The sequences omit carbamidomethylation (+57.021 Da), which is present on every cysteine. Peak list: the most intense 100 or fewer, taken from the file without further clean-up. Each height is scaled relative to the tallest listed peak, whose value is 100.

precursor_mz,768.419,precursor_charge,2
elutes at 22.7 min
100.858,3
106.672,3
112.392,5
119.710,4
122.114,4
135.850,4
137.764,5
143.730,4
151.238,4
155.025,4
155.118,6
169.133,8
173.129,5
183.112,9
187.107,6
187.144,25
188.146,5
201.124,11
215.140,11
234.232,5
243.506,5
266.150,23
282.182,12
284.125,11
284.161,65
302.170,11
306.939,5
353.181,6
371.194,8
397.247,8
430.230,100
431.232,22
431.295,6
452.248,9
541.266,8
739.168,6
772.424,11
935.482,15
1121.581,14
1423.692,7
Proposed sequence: LSTISVYTLQPGEK
Estimated probability: 0.90
Modified residues: none | Calculated mass: 1534.8243 Da | Share of listed intensity explained: 70% | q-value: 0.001 | Protein: Bromodomain adjacent to zinc finger domain protein 1A (baz1a.L, A0A1L8FAQ0) | Residues: 595-608 | Organism: Xenopus laevis | Observed mass: 1534.823 Da
Marked peaks: 173.13 a2, 183.11 b2-H2O, 187.11 internal SV, 187.14 internal TI-CO, 188.15 internal TI-CO iso1, 201.12 b2, 215.14 internal TI, 284.13 internal PGE, 284.16 b3-H2O, 302.17 b3, 397.25 b4-H2O, 430.23 y4, 431.23 y4 iso1, 541.27 y5-NH3, 772.42 y7, 935.48 y8, 1121.58 y10

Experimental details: Sample source (organism): Xenopus laevis. Proteins were cut into peptides with trypsin. Source instrument: Orbitrap Fusion Lumos.